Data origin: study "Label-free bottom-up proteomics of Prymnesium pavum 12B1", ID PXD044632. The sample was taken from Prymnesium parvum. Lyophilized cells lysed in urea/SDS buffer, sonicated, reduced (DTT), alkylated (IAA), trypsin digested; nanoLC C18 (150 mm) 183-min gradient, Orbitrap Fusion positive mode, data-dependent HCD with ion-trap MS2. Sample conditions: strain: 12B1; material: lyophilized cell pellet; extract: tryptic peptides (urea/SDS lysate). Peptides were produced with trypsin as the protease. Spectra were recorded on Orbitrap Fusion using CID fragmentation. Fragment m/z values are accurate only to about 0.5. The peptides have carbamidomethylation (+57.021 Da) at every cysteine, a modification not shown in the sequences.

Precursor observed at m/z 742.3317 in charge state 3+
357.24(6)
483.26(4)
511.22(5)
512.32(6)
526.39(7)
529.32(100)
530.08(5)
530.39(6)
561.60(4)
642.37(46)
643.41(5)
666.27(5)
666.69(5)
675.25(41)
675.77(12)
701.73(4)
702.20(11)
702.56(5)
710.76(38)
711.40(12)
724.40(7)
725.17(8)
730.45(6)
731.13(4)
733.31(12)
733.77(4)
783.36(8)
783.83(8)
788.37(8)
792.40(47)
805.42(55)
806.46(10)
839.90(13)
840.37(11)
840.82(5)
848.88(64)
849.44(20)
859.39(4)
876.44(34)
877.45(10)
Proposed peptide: HNM(ox)YSAGDETNLAYLPNNGK (probable, 90%)
Molecular formula: C94H141N27O34S | Intensity explained: 73% | Cleavages seen: 4 of 19 | Stretches of unproven order: H1-L12, P16-K20
Ions assigned: 529.32 = y5, 642.37 = y6, 805.42 = y7, 876.44 = y8, 675.25 = b12++, 710.76 = b13++, 792.40 = b14++, 848.88 = b15++, 512.32 = y5-NH3, 788.37 = y7-NH3, 859.39 = y8-NH3, 783.36 = b14-H2O++, 839.90 = b15-H2O++, 643.41 = y6 M+1, 806.46 = y7 M+1, 877.45 = y8 M+1